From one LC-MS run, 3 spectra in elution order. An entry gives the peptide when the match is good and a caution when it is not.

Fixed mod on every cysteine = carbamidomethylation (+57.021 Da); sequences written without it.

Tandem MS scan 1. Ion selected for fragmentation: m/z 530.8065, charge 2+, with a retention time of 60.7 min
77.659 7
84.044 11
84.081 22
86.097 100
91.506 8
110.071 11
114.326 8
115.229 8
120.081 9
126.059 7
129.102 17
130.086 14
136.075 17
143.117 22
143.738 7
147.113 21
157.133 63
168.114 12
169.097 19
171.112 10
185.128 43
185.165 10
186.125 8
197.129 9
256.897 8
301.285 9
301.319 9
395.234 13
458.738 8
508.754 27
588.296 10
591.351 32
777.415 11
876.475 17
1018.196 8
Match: AIVADPVTFK
How sure: good, 90%
Marked peaks:
84.081 → K-NH3 immonium
86.097 → L/I immonium
120.081 → F immonium
129.102 → y1-H2O
130.086 → y1-NH3
143.117 → int VA-CO
147.113 → y1
157.133 → a2
171.112 → int VA
185.128 → b2
197.129 → int PV
591.351 → y5
777.415 → y7
876.475 → y8

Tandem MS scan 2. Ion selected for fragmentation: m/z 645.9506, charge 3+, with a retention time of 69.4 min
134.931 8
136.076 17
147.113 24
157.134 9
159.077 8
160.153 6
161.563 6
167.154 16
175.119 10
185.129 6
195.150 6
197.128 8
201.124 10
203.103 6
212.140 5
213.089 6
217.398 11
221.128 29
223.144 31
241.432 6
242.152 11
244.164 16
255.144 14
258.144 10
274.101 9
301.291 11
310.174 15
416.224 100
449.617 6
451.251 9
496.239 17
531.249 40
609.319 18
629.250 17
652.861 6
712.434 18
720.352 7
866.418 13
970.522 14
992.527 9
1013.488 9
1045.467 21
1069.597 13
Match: no confident match

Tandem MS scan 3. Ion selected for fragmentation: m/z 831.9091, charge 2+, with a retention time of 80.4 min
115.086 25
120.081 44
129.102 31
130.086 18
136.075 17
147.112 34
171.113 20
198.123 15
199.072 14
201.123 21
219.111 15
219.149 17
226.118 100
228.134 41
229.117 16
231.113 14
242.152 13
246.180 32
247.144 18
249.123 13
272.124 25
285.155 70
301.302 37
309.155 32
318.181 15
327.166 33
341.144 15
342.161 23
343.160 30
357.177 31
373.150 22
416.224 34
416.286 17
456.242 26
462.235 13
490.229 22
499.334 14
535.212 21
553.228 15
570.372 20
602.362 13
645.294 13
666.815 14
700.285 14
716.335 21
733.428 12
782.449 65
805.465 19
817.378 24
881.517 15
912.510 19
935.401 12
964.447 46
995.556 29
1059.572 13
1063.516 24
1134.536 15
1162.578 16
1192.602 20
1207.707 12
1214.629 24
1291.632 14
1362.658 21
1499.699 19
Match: none found

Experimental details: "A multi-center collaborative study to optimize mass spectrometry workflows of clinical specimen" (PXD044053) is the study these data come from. The sample was sourced from Homo sapiens. Proteolysis was carried out with trypsin. Fragmented by HCD.